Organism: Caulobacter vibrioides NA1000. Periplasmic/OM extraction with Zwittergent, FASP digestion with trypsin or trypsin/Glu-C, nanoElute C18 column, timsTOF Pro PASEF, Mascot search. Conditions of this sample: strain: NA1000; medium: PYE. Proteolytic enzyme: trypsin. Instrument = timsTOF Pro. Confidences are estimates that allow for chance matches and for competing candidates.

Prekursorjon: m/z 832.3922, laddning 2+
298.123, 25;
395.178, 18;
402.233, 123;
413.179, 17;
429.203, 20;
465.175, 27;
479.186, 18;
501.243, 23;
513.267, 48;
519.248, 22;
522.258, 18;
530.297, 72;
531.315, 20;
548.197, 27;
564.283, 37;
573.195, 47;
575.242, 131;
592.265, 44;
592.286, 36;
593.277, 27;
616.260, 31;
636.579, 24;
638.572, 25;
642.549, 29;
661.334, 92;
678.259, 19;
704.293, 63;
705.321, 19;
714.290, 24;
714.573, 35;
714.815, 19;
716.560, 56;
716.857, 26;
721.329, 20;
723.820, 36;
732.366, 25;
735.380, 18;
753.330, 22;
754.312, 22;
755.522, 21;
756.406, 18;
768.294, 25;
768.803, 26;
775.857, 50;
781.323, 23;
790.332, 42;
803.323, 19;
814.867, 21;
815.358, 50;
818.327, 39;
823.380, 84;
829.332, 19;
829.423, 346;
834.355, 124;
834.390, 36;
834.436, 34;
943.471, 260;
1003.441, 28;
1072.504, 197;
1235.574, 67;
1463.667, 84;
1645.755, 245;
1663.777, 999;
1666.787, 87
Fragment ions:
ion	m/z
y4	402.233
y5	530.297
y6	661.334
y7	732.366
y8	829.423
y9	943.471
y10	1072.504
y11	1235.574
y14	1463.667
y15(2+)	775.857
b5	429.203
b6	592.265
b7	721.329
b10	1003.441
y5-17	513.267
y14-17(2+)	723.820
b6-17	575.242
b7-17	704.293
b8-17	818.327
precursor-18(2+)	823.380
precursor	1663.777
Proposed sequence: LSGGNYENPAMQGPTK - near certain, 99%
Calculated monoisotopic mass: 1662.7672 Da; Precursor mass error: +1.6 ppm; Share of listed intensity explained: 65%; Cleavages seen: 10 of 15; Protein match: NADH-dependent flavin oxidoreductase (CCNA_03179, A0A0H3CAY7); Cleavage: one end was not made by the enzyme